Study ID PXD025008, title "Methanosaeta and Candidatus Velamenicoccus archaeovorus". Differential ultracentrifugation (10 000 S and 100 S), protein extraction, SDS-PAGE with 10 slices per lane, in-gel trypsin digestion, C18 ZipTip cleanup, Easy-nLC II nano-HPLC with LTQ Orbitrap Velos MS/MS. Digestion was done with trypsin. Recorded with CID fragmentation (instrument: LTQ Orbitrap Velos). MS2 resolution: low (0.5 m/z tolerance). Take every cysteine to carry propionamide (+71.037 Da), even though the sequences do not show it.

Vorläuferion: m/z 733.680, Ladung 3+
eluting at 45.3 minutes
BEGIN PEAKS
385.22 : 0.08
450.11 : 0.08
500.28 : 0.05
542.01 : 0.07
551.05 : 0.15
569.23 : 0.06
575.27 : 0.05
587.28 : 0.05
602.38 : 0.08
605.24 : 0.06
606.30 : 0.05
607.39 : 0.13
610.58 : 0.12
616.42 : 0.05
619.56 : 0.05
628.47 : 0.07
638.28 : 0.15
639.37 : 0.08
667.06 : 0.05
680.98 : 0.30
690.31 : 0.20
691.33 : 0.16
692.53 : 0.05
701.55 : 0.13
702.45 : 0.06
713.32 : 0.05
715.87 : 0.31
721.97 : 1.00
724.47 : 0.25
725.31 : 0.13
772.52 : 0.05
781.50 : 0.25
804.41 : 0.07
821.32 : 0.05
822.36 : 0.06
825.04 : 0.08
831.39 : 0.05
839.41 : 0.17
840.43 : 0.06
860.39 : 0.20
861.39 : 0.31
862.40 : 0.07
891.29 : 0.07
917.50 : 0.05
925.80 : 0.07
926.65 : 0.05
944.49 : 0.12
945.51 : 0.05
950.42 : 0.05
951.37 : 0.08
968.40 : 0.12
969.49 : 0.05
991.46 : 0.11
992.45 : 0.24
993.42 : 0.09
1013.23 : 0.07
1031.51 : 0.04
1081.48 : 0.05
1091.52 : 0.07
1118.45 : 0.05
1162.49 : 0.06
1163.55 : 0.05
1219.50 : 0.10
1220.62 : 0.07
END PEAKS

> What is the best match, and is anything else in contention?
IAEMKEEISSLENSSTTCR
How sure: 0.99
Other contenders: n/a

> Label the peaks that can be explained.
b12^2 = 680.98 | b14^2 = 781.50 | y7 = 839.41 | y5 = 638.28 | b11-H2O^2 = 607.39 | y6 = 725.31 | y8 = 968.40 | b8 = 944.49 | y3 = 450.11 | b15^2 = 825.04 | y5 isotope = 639.37 | y8-NH3 = 951.37 | y11^2 = 628.47 | y7 isotope = 840.43 | y7-NH3 = 822.36 | y9 = 1081.48 | y7-H2O = 821.32 | b11^2 = 616.42 | y8 isotope = 969.49 | b7 = 831.39 | y8-H2O = 950.42 | b10 = 1118.45 | b8 isotope = 945.51 | b9 = 1031.51